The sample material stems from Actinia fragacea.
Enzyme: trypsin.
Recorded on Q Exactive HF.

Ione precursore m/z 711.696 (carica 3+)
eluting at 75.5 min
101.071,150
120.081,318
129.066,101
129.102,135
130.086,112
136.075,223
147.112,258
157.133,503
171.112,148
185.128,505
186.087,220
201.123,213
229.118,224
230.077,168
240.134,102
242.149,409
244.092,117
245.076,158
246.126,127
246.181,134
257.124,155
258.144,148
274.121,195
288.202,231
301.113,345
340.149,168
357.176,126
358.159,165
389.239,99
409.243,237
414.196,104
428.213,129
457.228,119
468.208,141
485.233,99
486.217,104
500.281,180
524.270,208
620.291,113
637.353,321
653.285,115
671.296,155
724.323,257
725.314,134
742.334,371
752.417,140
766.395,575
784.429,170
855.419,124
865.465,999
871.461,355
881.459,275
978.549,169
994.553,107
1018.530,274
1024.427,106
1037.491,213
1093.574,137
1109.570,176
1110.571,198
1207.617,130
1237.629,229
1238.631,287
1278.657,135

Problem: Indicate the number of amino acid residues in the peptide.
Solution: Residue count: 19.

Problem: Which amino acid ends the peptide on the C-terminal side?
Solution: It is lysine (K).

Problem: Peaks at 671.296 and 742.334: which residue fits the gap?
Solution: The step is 71.038; alanine (A) has residue mass 71.037 and matches it.

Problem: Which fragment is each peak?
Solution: 101.071 is imm. Q, 129.102 is y1-H2O, 130.086 is y1-NH3, 136.075 is imm. Y, 147.112 is y1, 186.087 is internal QG, 201.123 is internal DL-CO, 229.118 is internal DL, 230.077 is internal ND, 245.076 is b2, 246.181 is y2, 257.124 is internal GQA, 301.113 is internal AND, 340.149 is b3-H2O, 357.176 is internal DLQ, 358.159 is b3, 409.243 is y3, 414.196 is internal DLQG, 457.228 is internal DIVE, 468.208 is b4-H2O, 486.217 is b4, 524.270 is y4, 637.353 is y5, 653.285 is b6-H2O, 671.296 is b6, 724.323 is b7-H2O, 725.314 is b7-NH3, 742.334 is b7, 766.395 is y6, 855.419 is b8, 865.465 is y7, 978.549 is y8, 1093.574 is y9, 1207.617 is y10, 1278.657 is y11

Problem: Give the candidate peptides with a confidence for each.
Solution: EDLQGQAIANDIVELDYVK, firm
Probable second peptide in the scan: LAGADIESYLLEK (2+), giving 185.128 is b2, 242.149 is b3, 389.239 is y3, 428.213 is b5, 752.417 is y6, 881.459 is y7, 1109.570 is y9, 1237.629 is y11